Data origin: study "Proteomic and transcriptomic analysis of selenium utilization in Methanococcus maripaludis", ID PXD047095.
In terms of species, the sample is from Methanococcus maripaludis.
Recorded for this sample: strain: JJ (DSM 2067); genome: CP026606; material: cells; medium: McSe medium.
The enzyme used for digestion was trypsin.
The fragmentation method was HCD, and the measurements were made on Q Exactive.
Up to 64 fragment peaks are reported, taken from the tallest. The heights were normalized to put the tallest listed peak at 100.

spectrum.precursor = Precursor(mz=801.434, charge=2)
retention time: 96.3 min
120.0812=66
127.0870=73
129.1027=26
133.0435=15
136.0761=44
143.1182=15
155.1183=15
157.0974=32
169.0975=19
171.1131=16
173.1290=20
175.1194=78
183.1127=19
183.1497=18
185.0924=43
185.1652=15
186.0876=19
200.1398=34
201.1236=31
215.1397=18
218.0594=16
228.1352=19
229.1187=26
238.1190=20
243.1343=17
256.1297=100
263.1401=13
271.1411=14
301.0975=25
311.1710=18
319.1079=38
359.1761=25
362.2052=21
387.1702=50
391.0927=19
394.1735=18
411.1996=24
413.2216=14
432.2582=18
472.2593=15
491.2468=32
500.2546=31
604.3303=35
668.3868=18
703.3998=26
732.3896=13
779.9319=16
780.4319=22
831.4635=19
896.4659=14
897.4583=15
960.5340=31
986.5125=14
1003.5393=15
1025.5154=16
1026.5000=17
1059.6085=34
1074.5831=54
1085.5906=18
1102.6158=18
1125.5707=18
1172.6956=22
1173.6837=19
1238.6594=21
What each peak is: 362.2052 (y3 +NTK), 491.2468 (y4 +E), 604.3303 (y5 +I), 703.3998 (y6 +V), 1003.5393 (y8 +EK[Carbamyl]), 1102.6158 (y9 +V), 185.0924 (b2 +SP), 256.1297 (b3 +A), 387.1702 (b4 +M), 500.2546 (b5 +L), 129.1027 (y1-H2O), 986.5125 (y8-NH3), 1085.5906 (y9-NH3), 238.1190 (b3-H2O), 157.0974 (a2), 228.1352 (a3), 359.1761 (a4), 472.2593 (a5), 413.2216 (internal-PAML)
Proposed peptides: {"SPAMLVEK[Carbamyl]VIENTK": "90%"}
Elemental formula: C69H120N18O23S
Explained intensity: 33%
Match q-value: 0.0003
Stretches of unproven order: S1-P2, E7-K8, N12-K14